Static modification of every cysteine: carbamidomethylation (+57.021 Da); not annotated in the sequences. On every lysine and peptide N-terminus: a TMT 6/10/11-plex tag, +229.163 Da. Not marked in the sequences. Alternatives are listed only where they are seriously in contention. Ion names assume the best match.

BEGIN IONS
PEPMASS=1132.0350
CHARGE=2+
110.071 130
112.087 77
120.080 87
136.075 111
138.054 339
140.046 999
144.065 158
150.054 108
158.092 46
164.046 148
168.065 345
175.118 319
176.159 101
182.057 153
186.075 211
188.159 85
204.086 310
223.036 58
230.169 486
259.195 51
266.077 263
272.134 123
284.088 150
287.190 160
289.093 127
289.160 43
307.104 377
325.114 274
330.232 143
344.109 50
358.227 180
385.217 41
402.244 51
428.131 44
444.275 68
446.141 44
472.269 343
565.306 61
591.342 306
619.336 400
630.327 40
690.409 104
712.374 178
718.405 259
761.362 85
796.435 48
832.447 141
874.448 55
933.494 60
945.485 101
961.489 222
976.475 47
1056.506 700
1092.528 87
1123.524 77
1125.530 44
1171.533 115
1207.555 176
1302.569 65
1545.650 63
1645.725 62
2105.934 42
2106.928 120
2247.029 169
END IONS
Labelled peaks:
112.087  imm(R-NH3)
120.080  imm(F)
136.075  imm(Y)
158.092  y1-NH3
175.118  y1
230.169  whole tag
259.195  a1
272.134  y2-NH3
287.190  b1
289.160  y2
330.232  a2
358.227  b2
385.217  y3-NH3
402.244  y3
444.275  a3
472.269  b3
565.306  y4
591.342  a4
619.336  b4
690.409  a5
712.374  y5
718.405  b5
832.447  b6
933.494  a7
961.489  b7
1056.506  y9
1092.528  b8
1123.524  prec-NH3++
1171.533  y10
1207.555  b9
1302.569  y11
1545.650  y13
Peptide call: GANFVNEMN[Deamidated]GSAEFYLNR, probability 0.99
Calculated mass: 2262.0578 Da
Protein: Adenylyl cyclase-associated protein (NEMVEDRAFT_v1g161560, A7RQH5)
Position in protein: 146-163
Organism: Nematostella vectensis
Neutral mass: 2262.055 Da
Stretches of unproven order: G10-E13

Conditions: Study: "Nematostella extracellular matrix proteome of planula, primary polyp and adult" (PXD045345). Sampled organism(s): Nematostella vectensis. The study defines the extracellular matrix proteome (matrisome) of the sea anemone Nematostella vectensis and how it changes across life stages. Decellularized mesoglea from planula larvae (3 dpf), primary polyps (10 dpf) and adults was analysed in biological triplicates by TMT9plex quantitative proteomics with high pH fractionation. Proteins were subjected to digestion with trypsin. For these measurements the instrument was Q Exactive.